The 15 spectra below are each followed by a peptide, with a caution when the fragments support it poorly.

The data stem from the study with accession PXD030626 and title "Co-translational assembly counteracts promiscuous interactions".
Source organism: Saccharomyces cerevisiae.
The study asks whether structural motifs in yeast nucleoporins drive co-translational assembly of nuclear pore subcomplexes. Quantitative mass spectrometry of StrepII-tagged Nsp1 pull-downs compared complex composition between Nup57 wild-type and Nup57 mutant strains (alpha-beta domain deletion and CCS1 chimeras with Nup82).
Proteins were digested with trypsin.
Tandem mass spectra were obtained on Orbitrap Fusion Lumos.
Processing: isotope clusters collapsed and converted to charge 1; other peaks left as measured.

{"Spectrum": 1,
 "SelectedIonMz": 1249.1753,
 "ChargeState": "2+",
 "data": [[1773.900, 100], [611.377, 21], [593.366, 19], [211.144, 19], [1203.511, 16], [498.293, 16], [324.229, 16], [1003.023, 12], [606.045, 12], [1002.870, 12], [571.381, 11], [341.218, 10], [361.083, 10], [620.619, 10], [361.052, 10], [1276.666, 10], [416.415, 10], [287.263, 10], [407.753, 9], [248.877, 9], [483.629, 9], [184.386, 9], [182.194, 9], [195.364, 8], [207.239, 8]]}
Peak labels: nothing assigned
Peptide call: unknown

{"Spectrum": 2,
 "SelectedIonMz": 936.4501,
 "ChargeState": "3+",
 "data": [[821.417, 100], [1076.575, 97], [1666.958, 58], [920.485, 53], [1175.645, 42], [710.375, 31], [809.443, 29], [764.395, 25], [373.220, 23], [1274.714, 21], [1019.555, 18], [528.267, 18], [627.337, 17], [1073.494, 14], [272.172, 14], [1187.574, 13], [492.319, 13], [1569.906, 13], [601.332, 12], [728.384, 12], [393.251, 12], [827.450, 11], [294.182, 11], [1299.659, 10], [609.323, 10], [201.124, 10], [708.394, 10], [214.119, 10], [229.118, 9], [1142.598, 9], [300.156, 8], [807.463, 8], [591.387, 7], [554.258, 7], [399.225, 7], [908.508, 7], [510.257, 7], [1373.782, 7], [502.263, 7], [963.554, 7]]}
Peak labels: y13^2 (821.417); b2 (201.124)
Peptide call: ISSTSSSSSNIDLRDNLDM(+15.99)LHEIEK
Confidence: weak

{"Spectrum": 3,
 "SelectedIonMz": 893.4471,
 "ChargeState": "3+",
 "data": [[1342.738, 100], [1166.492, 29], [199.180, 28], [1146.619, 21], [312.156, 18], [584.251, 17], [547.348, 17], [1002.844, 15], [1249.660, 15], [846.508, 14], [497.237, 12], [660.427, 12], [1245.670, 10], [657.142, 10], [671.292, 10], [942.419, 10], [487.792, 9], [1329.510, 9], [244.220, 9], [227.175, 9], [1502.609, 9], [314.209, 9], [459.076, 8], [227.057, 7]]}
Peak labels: nothing assigned
Peptide call: none found

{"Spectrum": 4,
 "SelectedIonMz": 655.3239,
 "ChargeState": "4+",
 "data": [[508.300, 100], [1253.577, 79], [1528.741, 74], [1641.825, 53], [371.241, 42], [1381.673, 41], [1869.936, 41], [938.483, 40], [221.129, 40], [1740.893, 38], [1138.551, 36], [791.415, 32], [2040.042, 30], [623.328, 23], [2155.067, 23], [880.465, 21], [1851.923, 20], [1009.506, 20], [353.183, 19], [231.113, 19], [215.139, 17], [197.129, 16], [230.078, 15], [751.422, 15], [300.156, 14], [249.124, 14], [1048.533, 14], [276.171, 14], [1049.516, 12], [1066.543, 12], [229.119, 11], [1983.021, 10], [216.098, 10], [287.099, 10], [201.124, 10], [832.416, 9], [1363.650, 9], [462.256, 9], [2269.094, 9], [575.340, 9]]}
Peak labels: nothing assigned
Peptide call: not identified

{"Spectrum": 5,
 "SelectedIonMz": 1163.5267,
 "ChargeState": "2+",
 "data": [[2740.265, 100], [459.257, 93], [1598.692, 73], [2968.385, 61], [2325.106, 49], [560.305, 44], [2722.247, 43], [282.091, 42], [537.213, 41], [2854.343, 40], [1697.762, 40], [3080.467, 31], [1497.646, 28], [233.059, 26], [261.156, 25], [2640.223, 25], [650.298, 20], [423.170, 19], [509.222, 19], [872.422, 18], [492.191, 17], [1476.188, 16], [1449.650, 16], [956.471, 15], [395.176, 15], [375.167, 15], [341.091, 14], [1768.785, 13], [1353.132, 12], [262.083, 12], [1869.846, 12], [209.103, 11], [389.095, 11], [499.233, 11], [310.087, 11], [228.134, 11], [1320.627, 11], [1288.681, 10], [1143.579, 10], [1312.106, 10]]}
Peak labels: nothing assigned
Peptide call: unknown

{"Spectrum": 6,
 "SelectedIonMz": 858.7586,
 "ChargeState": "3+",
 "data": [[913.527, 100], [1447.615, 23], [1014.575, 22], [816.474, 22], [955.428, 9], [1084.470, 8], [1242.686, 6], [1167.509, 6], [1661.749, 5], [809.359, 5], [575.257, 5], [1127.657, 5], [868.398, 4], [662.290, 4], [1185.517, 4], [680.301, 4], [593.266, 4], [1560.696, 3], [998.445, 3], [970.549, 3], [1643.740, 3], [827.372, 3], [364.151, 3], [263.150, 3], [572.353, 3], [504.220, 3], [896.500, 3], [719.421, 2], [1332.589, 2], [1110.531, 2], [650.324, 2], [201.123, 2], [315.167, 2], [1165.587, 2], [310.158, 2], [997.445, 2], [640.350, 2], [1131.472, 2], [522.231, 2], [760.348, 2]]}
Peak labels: nothing assigned
Peptide call: unidentified

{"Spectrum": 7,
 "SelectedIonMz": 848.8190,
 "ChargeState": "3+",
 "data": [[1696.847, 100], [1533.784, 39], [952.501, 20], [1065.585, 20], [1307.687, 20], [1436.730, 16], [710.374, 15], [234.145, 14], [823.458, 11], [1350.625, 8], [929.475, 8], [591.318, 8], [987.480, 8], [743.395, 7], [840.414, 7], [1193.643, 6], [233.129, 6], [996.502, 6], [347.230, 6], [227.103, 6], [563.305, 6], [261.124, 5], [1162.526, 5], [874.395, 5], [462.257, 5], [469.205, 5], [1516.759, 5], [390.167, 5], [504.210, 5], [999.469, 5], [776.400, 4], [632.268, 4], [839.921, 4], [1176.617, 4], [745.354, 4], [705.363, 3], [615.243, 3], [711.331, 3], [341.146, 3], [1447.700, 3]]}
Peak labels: nothing assigned
Peptide call: unknown

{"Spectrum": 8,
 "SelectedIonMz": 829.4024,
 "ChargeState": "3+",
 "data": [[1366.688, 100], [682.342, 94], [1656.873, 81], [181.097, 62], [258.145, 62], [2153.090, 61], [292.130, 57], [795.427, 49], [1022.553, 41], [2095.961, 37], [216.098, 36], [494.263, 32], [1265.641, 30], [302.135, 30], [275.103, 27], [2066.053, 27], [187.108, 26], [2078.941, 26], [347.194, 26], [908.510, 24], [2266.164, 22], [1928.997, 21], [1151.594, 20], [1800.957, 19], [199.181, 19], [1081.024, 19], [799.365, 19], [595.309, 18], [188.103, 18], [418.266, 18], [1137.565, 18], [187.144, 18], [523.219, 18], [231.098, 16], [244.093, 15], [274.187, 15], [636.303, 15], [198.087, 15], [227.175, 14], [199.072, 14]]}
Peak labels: nothing assigned
Peptide call: none found

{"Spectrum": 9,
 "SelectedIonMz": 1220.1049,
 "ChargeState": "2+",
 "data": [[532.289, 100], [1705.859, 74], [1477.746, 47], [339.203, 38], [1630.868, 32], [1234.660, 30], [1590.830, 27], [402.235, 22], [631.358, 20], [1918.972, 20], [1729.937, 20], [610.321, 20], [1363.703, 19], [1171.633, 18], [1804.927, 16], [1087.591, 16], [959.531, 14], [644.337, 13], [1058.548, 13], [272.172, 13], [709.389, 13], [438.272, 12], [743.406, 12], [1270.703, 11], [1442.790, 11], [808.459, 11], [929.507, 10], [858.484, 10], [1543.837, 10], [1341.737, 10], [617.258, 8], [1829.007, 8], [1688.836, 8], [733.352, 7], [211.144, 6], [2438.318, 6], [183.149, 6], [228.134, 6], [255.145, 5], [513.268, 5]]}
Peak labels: nothing assigned
Peptide call: no confident match

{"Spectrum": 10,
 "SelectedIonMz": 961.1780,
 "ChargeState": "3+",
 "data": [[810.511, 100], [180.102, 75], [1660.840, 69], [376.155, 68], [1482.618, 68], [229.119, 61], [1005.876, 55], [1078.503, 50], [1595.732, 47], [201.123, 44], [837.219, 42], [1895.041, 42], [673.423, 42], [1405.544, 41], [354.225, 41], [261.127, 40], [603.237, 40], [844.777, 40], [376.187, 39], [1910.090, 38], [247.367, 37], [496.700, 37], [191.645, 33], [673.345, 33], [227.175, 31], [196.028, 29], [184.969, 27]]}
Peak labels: nothing assigned
Peptide call: unidentified

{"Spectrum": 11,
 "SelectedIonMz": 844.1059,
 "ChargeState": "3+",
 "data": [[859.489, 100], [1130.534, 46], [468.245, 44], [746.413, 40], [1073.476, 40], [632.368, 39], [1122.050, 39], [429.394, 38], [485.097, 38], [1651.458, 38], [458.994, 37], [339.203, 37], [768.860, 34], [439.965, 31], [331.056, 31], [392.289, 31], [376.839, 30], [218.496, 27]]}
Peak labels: nothing assigned
Peptide call: unidentified

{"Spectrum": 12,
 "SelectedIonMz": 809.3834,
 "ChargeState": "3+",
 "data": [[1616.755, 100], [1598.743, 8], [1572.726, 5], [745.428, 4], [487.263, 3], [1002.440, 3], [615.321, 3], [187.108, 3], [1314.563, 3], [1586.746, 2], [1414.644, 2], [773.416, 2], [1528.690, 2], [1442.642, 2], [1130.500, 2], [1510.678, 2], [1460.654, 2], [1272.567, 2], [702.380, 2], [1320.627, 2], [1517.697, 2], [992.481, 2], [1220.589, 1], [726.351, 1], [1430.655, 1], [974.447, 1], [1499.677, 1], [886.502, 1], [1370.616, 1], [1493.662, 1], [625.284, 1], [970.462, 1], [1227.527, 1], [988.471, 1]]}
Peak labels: nothing assigned
Peptide call: no reliable match

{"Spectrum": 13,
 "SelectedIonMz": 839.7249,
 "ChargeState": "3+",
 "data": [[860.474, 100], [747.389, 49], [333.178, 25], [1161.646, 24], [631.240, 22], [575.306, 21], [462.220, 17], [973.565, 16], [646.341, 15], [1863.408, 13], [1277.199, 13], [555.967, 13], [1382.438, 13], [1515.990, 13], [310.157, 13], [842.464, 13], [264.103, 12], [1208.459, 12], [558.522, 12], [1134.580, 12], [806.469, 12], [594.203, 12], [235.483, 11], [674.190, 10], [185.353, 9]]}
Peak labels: y3 (333.178); y4 (462.220); y5 (575.306); y6 (646.341); y7 (747.389); y8 (860.474); y9 (973.565); y11 (1161.646); b11 (1208.459); y8-H2O (842.464); b6-H2O (631.240)
Peptide call: EASDM(+15.99)VLTDDDFSTILTAIEEGK isolated at M+1
Confidence: strong

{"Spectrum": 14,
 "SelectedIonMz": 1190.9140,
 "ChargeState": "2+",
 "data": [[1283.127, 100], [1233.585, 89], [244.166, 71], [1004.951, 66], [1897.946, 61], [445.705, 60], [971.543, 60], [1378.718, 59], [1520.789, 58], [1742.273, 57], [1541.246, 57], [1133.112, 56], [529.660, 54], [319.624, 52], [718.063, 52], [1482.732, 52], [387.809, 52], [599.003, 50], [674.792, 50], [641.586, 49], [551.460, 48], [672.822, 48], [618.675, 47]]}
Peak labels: nothing assigned
Peptide call: unidentified

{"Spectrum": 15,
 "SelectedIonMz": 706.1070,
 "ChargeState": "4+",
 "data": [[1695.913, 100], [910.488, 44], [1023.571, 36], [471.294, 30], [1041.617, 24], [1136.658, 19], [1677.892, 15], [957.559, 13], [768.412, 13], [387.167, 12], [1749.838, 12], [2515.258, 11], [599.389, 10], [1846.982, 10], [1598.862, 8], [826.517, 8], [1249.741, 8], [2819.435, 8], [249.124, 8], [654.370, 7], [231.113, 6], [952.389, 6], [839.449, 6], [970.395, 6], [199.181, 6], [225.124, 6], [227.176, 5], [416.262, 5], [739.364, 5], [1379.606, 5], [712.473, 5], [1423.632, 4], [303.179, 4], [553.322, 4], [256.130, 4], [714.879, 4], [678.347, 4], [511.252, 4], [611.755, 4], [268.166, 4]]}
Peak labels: nothing assigned
Peptide call: no peptide assigned